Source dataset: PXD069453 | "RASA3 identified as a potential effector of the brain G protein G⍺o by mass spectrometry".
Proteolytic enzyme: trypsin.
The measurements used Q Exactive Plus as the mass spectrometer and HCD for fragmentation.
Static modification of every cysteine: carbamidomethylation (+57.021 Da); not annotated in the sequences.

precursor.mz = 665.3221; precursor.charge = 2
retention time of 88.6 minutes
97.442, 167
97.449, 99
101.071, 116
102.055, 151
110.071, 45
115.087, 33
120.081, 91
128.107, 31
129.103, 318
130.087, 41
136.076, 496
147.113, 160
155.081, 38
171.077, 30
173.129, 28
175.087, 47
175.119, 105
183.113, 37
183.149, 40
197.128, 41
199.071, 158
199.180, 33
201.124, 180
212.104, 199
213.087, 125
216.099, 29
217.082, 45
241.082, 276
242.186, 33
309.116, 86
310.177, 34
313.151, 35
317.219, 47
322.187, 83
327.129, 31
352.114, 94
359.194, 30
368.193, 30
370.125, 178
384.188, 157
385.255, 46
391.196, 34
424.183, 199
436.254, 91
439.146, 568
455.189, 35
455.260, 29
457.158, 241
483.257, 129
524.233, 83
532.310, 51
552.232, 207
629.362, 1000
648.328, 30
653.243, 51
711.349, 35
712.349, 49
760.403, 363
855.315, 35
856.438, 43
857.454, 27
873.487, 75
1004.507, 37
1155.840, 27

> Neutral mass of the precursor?
1328.630 Da; that is (m/z − 1.00728) times 2.

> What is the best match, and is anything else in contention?
(-17.03)-QEESLMPSQAVK
Chance of being right: 0.99
Other contenders: none

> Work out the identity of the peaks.
101.071 imm Q, 102.055 imm E, 129.103 y1-H2O, 130.087 y1-NH3, 147.113 y1, 173.129 internal SL-CO, 183.113 internal SL-H2O, 199.071 internal ES-H2O, 201.124 internal SL, 213.087 a2, 216.099 internal SQ, 217.082 internal ES, 241.082 b2, 313.151 internal PSQ, 317.219 y3, 352.114 b3-H2O, 370.125 b3, 384.188 internal PSQA, 439.146 b4-H2O, 457.158 b4, 483.257 internal PSQAV, 532.310 y5, 552.232 b5-H2O, 629.362 y6, 760.403 y7, 873.487 y8